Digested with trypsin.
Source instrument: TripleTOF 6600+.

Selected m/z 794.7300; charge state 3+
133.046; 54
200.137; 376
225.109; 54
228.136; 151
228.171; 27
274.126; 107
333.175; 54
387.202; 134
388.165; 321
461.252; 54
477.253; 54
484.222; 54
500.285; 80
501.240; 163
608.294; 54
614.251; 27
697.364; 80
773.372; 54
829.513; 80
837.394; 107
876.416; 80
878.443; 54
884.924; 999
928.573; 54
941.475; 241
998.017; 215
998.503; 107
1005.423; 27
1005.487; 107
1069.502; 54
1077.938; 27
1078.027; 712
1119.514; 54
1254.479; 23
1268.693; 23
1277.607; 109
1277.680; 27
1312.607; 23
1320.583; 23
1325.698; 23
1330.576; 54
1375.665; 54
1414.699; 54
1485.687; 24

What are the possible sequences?
NIC[+57.0215]LIPVSAHGTNPASAAMC[+57.0215]GLK
Estimated confidence: confident

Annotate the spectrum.
477.253 y4
608.294 y5
837.394 y8
1005.487 y10
1119.514 y11
1277.607 y13
1485.687 y15
884.924 y18++
941.475 y19++
998.017 y20++
1078.027 y21++
228.136 b2
388.165 b3
501.240 b4
876.416 y18-NH3++
1069.502 y21-NH3++
484.222 b4-NH3
200.137 a2

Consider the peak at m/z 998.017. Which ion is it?
At m/z 998.017 the ion is y20++, which denotes the last 20 residues (LIPVSAHGTNPASAAMCGLK), charge 2+.

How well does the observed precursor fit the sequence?
The theoretical m/z is 794.7291, which gives an error of +1.2 ppm.